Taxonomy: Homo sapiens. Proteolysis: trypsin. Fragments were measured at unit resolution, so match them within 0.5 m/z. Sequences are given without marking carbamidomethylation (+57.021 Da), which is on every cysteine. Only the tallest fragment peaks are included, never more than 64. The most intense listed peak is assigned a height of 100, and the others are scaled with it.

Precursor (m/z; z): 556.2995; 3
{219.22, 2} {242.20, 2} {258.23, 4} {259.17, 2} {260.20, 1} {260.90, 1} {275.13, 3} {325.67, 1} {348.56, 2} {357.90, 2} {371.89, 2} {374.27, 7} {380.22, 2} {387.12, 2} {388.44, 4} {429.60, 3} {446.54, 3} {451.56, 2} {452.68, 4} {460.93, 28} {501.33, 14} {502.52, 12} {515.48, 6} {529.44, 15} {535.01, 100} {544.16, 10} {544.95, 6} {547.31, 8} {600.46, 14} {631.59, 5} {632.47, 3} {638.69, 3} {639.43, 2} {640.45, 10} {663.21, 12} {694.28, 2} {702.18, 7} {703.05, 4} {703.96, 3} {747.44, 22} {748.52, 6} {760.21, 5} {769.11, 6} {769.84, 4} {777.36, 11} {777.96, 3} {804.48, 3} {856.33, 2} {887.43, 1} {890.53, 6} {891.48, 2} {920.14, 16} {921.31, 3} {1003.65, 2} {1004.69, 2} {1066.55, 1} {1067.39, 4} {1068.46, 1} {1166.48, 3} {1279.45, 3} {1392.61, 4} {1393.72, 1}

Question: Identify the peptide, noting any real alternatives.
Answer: RTEM[+15.9949]ENE[+14.0157]FVLIKK
Conf.: 0.90

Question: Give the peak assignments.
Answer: 275.13 [y2]; 374.27 [y6++]; 380.22 [b6-H2O++]; 387.12 [b3]; 460.93 [b7++]; 501.33 [y4]; 600.46 [y5]; 640.45 [b10++]; 663.21 [b5]; 747.44 [y6]; 748.52 [y6 iso1]; 760.21 [b6-NH3]; 777.36 [b6]; 890.53 [y7]; 891.48 [y7 iso1]; 920.14 [b7]; 921.31 [b7 iso1]; 1004.69 [y8]; 1067.39 [b8]; 1068.46 [b8 iso1]; 1166.48 [b9]; 1279.45 [b10]; 1392.61 [b11]; 1393.72 [b11 iso1]

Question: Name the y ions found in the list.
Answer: y2, y4, y5, y6, y7 and y8.

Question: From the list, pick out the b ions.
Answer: b3, b5, b6, b7, b8, b9, b10 and b11.

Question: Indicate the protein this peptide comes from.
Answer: Keratin, type II cytoskeletal 8 (KRT8, P05787), residues 186 to 198.